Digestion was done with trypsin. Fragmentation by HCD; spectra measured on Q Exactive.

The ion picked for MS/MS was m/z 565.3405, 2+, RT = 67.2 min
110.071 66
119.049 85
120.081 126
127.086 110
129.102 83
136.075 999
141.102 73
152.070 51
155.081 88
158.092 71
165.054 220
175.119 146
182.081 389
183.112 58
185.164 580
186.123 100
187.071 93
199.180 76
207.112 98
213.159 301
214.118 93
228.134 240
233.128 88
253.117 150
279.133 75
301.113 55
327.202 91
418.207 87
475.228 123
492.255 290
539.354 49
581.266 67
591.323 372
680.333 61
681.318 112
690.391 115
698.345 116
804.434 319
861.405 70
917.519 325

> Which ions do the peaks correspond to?
y1 +R at 175.119, y4 +GPY at 492.255, y5 +V at 591.323, y6 +V at 690.391, y7 +N at 804.434, y8 +I at 917.519, b2 +VI at 213.159, b5 +INV at 539.354, y1-17 at 158.092, y3-17 at 418.207, y4-17 at 475.228, a2 at 185.164, GP-28 internal at 127.086, GP internal at 155.081, NV-28 internal at 186.123, NV internal at 214.118, IN internal at 228.134, INV internal at 327.202, imm(Y) at 136.075

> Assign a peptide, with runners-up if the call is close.
* VIINVVGPYR (0.99)

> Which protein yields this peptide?
Sacchrp_dh_NADP domain-containing protein (A0A5S6PE85), residues 84 to 93; number of other genes with the same peptide: 1.